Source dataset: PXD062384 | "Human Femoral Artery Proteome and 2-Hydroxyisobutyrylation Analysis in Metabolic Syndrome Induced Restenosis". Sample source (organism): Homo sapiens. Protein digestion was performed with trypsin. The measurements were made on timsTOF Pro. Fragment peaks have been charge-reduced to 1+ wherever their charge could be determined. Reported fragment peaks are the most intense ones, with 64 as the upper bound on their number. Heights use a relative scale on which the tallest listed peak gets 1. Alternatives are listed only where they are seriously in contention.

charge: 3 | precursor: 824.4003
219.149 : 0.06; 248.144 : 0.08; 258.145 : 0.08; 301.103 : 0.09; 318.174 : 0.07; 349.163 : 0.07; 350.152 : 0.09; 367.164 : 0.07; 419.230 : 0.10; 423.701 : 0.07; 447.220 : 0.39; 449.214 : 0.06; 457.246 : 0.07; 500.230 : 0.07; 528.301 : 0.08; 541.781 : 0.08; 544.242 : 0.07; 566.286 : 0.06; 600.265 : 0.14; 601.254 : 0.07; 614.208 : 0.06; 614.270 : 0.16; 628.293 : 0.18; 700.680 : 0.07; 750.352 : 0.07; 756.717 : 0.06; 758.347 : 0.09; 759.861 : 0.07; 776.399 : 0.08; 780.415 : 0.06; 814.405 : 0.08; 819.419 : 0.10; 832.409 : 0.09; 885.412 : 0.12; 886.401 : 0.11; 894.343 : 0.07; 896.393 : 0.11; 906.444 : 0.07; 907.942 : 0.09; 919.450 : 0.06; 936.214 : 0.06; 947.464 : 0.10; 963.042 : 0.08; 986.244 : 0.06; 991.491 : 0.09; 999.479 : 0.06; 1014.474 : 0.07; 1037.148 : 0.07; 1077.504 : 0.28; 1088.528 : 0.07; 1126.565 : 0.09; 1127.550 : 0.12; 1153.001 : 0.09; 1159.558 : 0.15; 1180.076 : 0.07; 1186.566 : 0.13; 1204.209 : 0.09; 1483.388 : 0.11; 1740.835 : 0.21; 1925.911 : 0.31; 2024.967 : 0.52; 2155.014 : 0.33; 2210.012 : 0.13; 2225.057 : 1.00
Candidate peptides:
1) VFAEVNADVVDWIQQDDGSVHK [85%]
2) none of these [15%]
Modifications: none
Chemical formula: C109H163N29O37
Calculated monoisotopic mass: 2470.1765 Da
Mass error: +1.1 ppm
Bond coverage: 10 of 21
From protein: Protein-glutamine gamma-glutamyltransferase 2 (TGM2, P21980)
Organism: Homo sapiens
Neutral mass: 2470.179 Da
Stretches of unproven order: D8-D11, I13-Q14, Q15-K22
Assigned peaks:
219.149 : 0.06 [a2]; 248.144 : 0.08 [?]; 258.145 : 0.08 [?]; 301.103 : 0.09 [?]; 318.174 : 0.07 [?]; 349.163 : 0.07 [?]; 350.152 : 0.09 [?]; 367.164 : 0.07 [?]; 419.230 : 0.10 [a4]; 423.701 : 0.07 [?]; 447.220 : 0.39 [b4]; 449.214 : 0.06 [?]; 457.246 : 0.07 [?]; 500.230 : 0.07 [?]; 528.301 : 0.08 [?]; 541.781 : 0.08 [?]; 544.242 : 0.07 [?]; 566.286 : 0.06 [?]; 600.265 : 0.14 [?]; 601.254 : 0.07 [?]; 614.208 : 0.06 [?]; 614.270 : 0.16 [?]; 628.293 : 0.18 [?]; 700.680 : 0.07 [?]; 750.352 : 0.07 [?]; 756.717 : 0.06 [?]; 758.347 : 0.09 [?]; 759.861 : 0.07 [?]; 776.399 : 0.08 [?]; 780.415 : 0.06 [?]; 814.405 : 0.08 [?]; 819.419 : 0.10 [?]; 832.409 : 0.09 [?]; 885.412 : 0.12 [y8]; 886.401 : 0.11 [?]; 894.343 : 0.07 [?]; 896.393 : 0.11 [?]; 906.444 : 0.07 [y16++]; 907.942 : 0.09 [?]; 919.450 : 0.06 [?]; 936.214 : 0.06 [?]; 947.464 : 0.10 [?]; 963.042 : 0.08 [?]; 986.244 : 0.06 [?]; 991.491 : 0.09 [?]; 999.479 : 0.06 [?]; 1014.474 : 0.07 [?]; 1037.148 : 0.07 [?]; 1077.504 : 0.28 [y19++]; 1088.528 : 0.07 [?]; 1126.565 : 0.09 [y10]; 1127.550 : 0.12 [?]; 1153.001 : 0.09 [?]; 1159.558 : 0.15 [b11]; 1180.076 : 0.07 [?]; 1186.566 : 0.13 [y21++]; 1204.209 : 0.09 [?]; 1483.388 : 0.11 [?]; 1740.835 : 0.21 [y15]; 1925.911 : 0.31 [y17]; 2024.967 : 0.52 [y18]; 2155.014 : 0.33 [?]; 2210.012 : 0.13 [?]; 2225.057 : 1.00 [y20]